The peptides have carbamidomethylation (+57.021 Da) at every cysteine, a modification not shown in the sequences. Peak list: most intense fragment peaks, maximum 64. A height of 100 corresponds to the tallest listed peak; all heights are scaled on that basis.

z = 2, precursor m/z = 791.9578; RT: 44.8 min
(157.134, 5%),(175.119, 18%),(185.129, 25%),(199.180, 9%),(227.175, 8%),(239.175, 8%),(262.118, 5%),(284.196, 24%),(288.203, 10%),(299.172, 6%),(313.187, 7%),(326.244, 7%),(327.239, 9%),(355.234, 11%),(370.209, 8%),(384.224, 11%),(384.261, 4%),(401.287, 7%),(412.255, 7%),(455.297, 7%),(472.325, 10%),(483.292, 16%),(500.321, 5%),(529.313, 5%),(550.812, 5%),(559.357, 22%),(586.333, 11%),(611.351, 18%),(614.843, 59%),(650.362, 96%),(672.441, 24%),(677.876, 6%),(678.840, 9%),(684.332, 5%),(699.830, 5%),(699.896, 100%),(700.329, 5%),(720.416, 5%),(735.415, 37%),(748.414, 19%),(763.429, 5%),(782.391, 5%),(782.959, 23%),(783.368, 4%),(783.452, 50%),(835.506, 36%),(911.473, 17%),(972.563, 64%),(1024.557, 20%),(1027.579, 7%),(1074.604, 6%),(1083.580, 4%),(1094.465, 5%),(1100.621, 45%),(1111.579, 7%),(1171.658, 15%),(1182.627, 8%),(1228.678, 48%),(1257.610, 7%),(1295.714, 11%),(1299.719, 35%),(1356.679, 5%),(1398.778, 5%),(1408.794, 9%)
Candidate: IAVAGAQHYLSAILR, probability 0.99
Theoretical neutral mass: 1581.8991 Da; Precursor error: +1.2 ppm; Share of listed intensity explained: 83%; Residues whose order the peaks leave open: none
Fragment annotation: 157.134 -> a2 | 175.119 -> y1 | 185.129 -> b2 | 199.180 -> internal-IL-CO | 227.175 -> internal-IL | 284.196 -> b3 | 288.203 -> y2 | 299.172 -> internal-AVAG | 327.239 -> a4 | 355.234 -> b4 | 384.261 -> y3-NH3 | 401.287 -> y3 | 412.255 -> b5 | 455.297 -> y4-NH3 | 472.325 -> y4 | 483.292 -> b6 | 550.812 -> y9^2+ | 559.357 -> y5 | 586.333 -> y10^2+ | 611.351 -> b7 | 614.843 -> y11^2+ | 650.362 -> y12^2+ | 672.441 -> y6 | 699.896 -> y13^2+ | 720.416 -> a8 | 735.415 -> y14^2+ | 748.414 -> b8 | 782.959 -> prec-H2O^2+ | 835.506 -> y7 | 911.473 -> b9 | 972.563 -> y8 | 1024.557 -> b10 | 1100.621 -> y9 | 1111.579 -> b11 | 1171.658 -> y10 | 1182.627 -> b12 | 1228.678 -> y11 | 1295.714 -> b13 | 1299.719 -> y12 | 1398.778 -> y13 | 1408.794 -> b14

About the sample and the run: Sample conditions: run type: standard. Fragmentation method: HCD. These are synthetic peptides, not a digest.